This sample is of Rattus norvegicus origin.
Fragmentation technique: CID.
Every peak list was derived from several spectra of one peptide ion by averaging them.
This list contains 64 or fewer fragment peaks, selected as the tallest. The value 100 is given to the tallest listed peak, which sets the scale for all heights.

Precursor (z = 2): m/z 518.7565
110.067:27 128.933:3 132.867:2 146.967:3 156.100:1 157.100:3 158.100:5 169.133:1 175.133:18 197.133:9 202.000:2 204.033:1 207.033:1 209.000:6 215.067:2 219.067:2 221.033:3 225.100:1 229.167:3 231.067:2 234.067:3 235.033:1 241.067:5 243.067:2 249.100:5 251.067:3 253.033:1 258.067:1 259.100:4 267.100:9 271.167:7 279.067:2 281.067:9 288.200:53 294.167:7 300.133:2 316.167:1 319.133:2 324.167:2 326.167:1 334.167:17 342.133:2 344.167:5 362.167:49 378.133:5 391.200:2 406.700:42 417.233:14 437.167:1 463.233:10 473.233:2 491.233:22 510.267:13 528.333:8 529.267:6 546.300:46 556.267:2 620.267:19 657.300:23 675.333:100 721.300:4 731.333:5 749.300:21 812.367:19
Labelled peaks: 288.200: y2+ +IR; 417.233: y3+ +E; 546.300: y4+ +E; 675.333: y5+ +E; 812.367: y6+ +H; 406.700: y6++; 463.233: y7++ +I; 362.167: b3+ +Q(pyro)IH; 491.233: b4+ +E; 620.267: b5+ +E; 749.300: b6+ +E; 271.167: y2-NH3+; 529.267: y4-NH3+; 657.300: y5-H2O+; 344.167: b3-H2O+; 473.233: b4-H2O+; 197.133: a2+
Proposed peptide: Q(pyro)IHEEEIR
Reliability: 0.99
PTMs: cyclisation to pyroglutamate on Q1; Elemental formula: C44H69N13O16; Share of listed intensity explained: 68%; Organism: Rattus norvegicus